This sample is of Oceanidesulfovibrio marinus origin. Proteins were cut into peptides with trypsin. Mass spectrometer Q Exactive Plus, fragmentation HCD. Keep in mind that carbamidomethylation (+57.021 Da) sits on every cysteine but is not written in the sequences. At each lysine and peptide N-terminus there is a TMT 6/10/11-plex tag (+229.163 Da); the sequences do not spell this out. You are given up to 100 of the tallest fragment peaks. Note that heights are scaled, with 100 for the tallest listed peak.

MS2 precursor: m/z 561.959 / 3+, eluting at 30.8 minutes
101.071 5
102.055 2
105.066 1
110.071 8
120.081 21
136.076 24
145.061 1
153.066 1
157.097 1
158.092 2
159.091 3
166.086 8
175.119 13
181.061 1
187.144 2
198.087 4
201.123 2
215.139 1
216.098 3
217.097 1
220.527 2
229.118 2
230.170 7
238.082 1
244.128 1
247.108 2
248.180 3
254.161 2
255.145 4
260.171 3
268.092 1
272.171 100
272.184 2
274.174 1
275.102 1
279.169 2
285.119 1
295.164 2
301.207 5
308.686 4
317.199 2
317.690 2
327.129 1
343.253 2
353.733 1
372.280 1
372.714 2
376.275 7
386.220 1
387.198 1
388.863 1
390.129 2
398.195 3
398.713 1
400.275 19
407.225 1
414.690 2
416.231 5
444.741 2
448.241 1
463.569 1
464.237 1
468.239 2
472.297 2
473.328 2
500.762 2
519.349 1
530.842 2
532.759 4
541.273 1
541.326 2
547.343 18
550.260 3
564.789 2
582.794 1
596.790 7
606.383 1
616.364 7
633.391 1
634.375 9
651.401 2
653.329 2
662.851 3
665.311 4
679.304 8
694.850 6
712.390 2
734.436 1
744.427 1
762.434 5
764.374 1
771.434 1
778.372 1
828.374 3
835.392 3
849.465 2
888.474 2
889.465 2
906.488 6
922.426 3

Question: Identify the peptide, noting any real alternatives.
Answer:
* AVFSQSGVEYDPR [99%]

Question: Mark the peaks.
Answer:
175.119,y1
272.171,y2
387.198,y3
550.260,y4
679.304,y5
778.372,y6
835.392,y7
922.426,y8
301.207,b1
400.275,b2
547.343,b3
634.375,b4
762.434,b5
849.465,b6
906.488,b7
158.092,y1-17
254.161,y2-18
255.145,y2-17
616.364,b4-18
744.427,b5-18
888.474,b7-18
889.465,b7-17
372.280,a2
519.349,a3
606.383,a4
734.436,a5
145.061,internal SG
157.097,internal GV
198.087,internal SQ-18
201.123,internal VE-28
216.098,internal SQ
229.118,internal VE
244.128,internal SGV
101.071,imm Q
102.055,imm E
120.081,imm F
136.076,imm Y
230.170,cleaved tag

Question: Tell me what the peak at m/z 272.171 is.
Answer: Peak at m/z 272.171, assigned y2: the last 2 residues (PR), charge 1+.

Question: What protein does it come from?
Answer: Peptidoglycan binding domain-containing protein (E8L03_08195, A0ABX6NE79), residues 60 to 72 (not unique: other genes encoding it, 1).

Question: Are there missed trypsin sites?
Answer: No missed cleavages.